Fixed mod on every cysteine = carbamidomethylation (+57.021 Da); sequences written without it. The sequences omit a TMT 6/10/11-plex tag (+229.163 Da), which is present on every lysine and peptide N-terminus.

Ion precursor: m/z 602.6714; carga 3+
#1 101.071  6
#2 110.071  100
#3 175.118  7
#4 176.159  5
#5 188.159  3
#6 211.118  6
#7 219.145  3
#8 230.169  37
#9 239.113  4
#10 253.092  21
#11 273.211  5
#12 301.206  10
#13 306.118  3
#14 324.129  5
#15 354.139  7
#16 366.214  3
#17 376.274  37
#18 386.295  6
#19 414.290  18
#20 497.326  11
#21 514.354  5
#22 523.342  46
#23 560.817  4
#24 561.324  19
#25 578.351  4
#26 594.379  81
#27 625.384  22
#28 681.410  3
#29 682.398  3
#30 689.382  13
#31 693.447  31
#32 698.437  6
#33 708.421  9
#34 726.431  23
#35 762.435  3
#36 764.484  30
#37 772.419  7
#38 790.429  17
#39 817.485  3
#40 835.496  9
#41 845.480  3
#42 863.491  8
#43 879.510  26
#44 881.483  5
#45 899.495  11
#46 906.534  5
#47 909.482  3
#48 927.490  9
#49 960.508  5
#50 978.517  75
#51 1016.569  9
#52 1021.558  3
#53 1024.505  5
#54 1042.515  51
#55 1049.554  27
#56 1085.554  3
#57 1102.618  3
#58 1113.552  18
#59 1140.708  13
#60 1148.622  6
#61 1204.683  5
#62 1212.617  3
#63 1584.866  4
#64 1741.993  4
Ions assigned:
  101.071 Q immonium
  110.071 H immonium
  211.118 internal TH-CO
  230.169 cleaved tag
  239.113 internal TH
  253.092 internal HD
  273.211 a1
  301.206 b1
  324.129 internal HDA
  354.139 internal THD
  376.274 y1
  386.295 a2
  414.290 b2
  497.326 b3-CH4SO
  523.342 y2
  561.324 b3
  594.379 y3
  625.384 b4-CH4SO
  689.382 b4
  693.447 y4
  726.431 b5-CH4SO
  762.435 a5
  764.484 y5
  772.419 b5-H2O
  790.429 b5
  863.491 b6-CH4SO
  879.510 y6
  899.495 a6
  909.482 b6-H2O
  927.490 b6
  978.517 b7-CH4SO
  1016.569 y7
  1024.505 b7-H2O
  1042.515 b7
  1049.554 b8-CH4SO
  1085.554 a8
  1113.552 b8
  1148.622 b9-CH4SO
  1212.617 b9
Possible identities:
* ALM[+15.9949]QTHDAVAFK | 99%
Theoretical neutral mass: 1804.9911 Da
Precursor mass error: +0.7 ppm
Bond coverage: 11 of 11
From protein: Membrane palmitoylated protein 2 (NEMVEDRAFT_v1g116416, A7SFE0)
Protein positions: 68-79
Neutral mass: 1804.992 Da
Order not fixed by the main ion series: none

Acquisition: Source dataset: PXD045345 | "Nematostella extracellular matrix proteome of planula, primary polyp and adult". The specimen is from Nematostella vectensis. Sample conditions: material: decellularized mesoglea (extracellular matrix). Protease: trypsin. Spectra from Q Exactive.